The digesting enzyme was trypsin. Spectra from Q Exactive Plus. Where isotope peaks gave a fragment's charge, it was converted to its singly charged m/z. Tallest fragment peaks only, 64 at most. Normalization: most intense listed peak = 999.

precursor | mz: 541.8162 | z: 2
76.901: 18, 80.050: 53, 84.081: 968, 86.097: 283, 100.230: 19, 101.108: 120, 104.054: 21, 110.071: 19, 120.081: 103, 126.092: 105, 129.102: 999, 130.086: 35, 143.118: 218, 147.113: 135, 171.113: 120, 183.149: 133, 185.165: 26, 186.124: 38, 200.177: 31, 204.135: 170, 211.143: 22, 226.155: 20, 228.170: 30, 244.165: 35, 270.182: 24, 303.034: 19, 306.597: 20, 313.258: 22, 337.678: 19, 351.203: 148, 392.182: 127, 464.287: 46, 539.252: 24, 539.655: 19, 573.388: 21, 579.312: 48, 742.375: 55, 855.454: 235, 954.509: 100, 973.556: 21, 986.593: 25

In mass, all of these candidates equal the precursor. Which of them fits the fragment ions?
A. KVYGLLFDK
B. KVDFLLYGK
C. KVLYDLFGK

Candidate C.

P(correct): 99%
Marked peaks: y1-H2O+ (129.102); immonium K-NH3 (84.081); immonium L/I (86.097); y7+ (855.454); y2+ (204.135); y3+ (351.203); y1+ (147.113); internal LYD (392.182); a1+ (101.108); immonium F (120.081); y6+ (742.375); y5+ (579.312); y4+ (464.287); y2-H2O+ (186.124); y1-NH3+ (130.086); a2+ (200.177); b2+ (228.170); internal YDLF (539.252); b2-NH3+ (211.143); a3+ (313.258)